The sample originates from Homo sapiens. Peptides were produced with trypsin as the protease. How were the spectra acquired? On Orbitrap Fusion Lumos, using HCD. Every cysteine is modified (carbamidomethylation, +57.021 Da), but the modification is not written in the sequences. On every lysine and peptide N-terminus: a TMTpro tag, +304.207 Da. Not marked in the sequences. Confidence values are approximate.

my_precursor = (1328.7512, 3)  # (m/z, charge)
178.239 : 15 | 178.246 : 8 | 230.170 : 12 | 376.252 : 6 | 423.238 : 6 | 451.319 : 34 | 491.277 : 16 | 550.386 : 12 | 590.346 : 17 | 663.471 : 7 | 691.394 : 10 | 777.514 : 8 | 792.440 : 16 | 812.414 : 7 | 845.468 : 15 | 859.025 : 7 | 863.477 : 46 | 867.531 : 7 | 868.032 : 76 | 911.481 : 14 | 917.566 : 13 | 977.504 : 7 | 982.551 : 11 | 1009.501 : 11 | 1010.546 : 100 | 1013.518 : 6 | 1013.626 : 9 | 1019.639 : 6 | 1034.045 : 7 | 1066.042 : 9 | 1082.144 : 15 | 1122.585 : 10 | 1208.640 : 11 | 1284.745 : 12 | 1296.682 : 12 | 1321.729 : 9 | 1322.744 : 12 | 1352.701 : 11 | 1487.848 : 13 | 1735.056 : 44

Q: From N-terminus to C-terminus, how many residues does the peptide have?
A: A total of 29 residues.

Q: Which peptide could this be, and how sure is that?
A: ADVTTAFPTLGTDQVSELVPGKEELNIVK
Confidence: firm, 99%

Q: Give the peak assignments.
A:
1010.546	b7
868.032	y10++
863.477	b6
1735.056	y10
451.319	y1
590.346	b3
491.277	b2
792.440	b5
845.468	b6-H2O
1082.144	y14++
1487.848	y22++
917.566	y11++
1322.744	precursor-H2O+++
550.386	y2
982.551	a7
1208.640	b9
691.394	b4
1321.729	b10
777.514	y4
859.025	y10-H2O++
663.471	y3
376.252	b1
1019.639	y6

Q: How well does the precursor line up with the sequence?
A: The expected m/z is 1328.7502, making the error +0.7 ppm.